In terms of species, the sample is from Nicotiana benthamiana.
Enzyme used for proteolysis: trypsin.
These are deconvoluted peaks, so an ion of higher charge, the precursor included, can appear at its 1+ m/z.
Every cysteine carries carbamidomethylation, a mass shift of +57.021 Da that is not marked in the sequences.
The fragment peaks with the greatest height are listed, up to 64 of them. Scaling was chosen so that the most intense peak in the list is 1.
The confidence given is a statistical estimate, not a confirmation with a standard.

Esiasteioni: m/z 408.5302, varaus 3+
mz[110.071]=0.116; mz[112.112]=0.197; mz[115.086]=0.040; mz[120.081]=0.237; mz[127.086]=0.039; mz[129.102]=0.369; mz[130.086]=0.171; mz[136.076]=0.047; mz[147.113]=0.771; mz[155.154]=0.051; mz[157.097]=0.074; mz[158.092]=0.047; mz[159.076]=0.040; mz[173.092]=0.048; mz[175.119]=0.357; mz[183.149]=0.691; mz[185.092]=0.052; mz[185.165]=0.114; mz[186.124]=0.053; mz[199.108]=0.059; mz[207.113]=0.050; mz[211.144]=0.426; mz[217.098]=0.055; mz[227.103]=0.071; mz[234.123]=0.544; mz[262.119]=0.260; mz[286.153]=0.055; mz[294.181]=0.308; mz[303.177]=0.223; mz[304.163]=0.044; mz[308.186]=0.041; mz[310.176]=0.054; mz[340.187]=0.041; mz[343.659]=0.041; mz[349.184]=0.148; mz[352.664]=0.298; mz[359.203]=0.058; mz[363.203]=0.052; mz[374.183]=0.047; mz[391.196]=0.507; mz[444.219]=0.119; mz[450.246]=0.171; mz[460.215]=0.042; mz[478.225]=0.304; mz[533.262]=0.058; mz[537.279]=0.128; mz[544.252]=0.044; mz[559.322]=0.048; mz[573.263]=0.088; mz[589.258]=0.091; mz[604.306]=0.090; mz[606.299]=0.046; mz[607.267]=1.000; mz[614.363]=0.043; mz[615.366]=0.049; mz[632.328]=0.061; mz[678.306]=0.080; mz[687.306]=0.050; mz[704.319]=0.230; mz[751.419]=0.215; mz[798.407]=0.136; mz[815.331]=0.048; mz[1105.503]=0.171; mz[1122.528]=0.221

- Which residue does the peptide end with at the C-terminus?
  R, arginine.

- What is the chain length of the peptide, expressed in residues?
  It has 10 residues.

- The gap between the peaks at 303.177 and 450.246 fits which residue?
  It works out to 147.069, which fits phenylalanine (F) (residue mass 147.068).

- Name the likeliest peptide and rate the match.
  TGREENSFQR 99%

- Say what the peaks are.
  y1+ (175.119) | y2+ (303.177) | y3+ (450.246) | y4+ (537.279) | y8++ (533.262) | y9+ (1122.528) | b2+ (159.076) | b3++ (158.092) | b4+ (444.219) | b5+ (573.263) | b6+ (687.306) | y2-NH3+ (286.153) | y9-NH3+ (1105.503) | immonium F (120.081)

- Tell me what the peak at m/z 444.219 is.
  What appears at m/z 444.219 is b4+, namely the first 4 residues (TGRE), charge 1+.

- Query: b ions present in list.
  b2, b3, b4, b5 and b6.

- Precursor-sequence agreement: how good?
  The error is -0.2 ppm, given a calculated m/z of 408.5303.